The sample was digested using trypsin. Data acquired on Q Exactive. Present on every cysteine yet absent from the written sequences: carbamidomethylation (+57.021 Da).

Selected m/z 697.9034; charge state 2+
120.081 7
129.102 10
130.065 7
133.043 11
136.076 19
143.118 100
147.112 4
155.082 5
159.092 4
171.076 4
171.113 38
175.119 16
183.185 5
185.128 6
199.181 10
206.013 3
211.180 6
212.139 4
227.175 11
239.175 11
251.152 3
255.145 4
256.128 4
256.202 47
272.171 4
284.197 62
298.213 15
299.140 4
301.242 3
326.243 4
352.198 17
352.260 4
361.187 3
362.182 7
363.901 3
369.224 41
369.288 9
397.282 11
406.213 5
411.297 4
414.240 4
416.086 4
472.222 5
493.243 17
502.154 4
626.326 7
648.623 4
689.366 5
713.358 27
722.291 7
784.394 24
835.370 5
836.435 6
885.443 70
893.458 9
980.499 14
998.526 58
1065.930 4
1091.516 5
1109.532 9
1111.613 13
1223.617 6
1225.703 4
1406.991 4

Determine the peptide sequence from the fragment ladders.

For precursor m/z 697.9034 and charge 2+: neutral mass 1393.792 Da.

y series, C-terminal end first, starting from the mass of water plus a proton (19.018):
y1 175.119: +156.101 = R
y2 272.171: +97.052 = P
y3 369.224: +97.053 = P
y5 626.326: +257.102 = tentatively A + W, or C(+57.02) + P, or E + Q, order unknown
y6 713.358: +87.032 = S
y7 784.394: +71.036 = A
y8 885.443: +101.049 = T
y9 998.526: +113.083 = L/I
y10 1111.613: +113.087 = L/I
Mass difference, last y ion to MH+: 283.19 = a gap of unknown composition

b series, N-terminal residue first, counted from a proton (1.007):
b2 171.113: +170.106 = tentatively A + V, or G + L/I, order unknown
b3 284.197: +113.084 = L/I
b4 397.282: +113.085 = L/I

The steps fix [170.106]LLLTAS[257.102]PPR, where a mass stands for residues that they leave open. L = Leu or Ile.

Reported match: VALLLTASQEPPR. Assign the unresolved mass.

170.106 = VA (calculated 170.106)
257.102 = QE (calculated 257.101)
Peptide mass: 1393.793 Da (calculated).

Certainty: 99%
Fragment matches: y1 = 175.119, y2 = 272.171, y3 = 369.224, y5 = 626.326, y6 = 713.358, y7 = 784.394, y8 = 885.443, y9 = 998.526, y10 = 1111.613, b2 = 171.113, b3 = 284.197, b4 = 397.282, y2-17 = 255.145, y3-17 = 352.198, a2 = 143.118, a3 = 256.202, a4 = 369.288, int(AL) = 185.128, int(LL-28) = 199.181, int(LL) = 227.175, int(ALL) = 298.213, int(ALLL) = 411.297